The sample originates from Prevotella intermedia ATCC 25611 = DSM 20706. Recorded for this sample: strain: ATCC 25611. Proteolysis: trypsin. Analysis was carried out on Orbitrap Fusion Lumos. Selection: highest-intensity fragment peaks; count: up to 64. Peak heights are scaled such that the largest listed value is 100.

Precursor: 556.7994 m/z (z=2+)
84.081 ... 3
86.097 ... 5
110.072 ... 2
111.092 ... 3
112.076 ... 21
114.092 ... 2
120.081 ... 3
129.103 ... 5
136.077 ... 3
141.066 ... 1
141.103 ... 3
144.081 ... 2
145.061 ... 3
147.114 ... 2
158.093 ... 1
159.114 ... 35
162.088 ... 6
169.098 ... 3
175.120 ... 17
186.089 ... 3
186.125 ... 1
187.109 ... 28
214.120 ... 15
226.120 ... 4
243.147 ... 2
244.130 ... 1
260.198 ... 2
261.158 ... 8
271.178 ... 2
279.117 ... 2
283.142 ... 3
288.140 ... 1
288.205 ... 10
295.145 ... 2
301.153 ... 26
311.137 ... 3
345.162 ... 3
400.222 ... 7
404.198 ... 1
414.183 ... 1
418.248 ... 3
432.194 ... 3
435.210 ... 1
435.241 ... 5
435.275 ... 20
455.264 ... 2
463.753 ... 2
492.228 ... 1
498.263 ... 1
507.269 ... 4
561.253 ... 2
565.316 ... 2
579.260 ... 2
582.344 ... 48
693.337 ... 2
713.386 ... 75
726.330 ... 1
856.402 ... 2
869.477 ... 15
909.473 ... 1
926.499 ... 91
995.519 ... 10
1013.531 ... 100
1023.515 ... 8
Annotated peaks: 175.12 = y1 +R, 288.21 = y2 +L, 435.28 = y3 +F, 582.34 = y4 +F, 713.39 = y5 +M, 869.48 = y6 +K[+27.9949], 435.24 = y6++, 926.50 = y7 +G, 463.75 = y7++, 1013.53 = y8 +S, 507.27 = y8++, 187.11 = b2 +VS, 244.13 = b3 +G, 400.22 = b4 +K[+27.9949], 158.09 = y1-NH3, 271.18 = y2-NH3, 418.25 = y3-NH3, 565.32 = y4-NH3, 909.47 = y7-NH3, 995.52 = y8-H2O, 498.26 = y8-H2O++, 169.10 = b2-H2O, 226.12 = b3-H2O, 404.20 = b7-H2O++, 159.11 = a2, 145.06 = int(SG), 186.13 = int(GK[+27.9949]-CO), 214.12 = int(GK[+27.9949]), 279.12 = int(MF), 283.14 = int(SGK[+27.9949]-H2O), 288.14 = int(K[+27.9949]M), 295.15 = int(FF), 301.15 = int(SGK[+27.9949]), 345.16 = int(GK[+27.9949]M), 432.19 = int(SGK[+27.9949]M), 435.21 = int(K[+27.9949]MF), 492.23 = int(GK[+27.9949]MF), 86.10 = imm L/I, 120.08 = imm F
Interpretation: VSGK[+27.9949]MFFLR - strong
Formula: C52H81N13O12S
Calculated mass: 1111.5848 Da
Backbone bonds with an ion: 8 of 8
Neutral mass: 1111.584 Da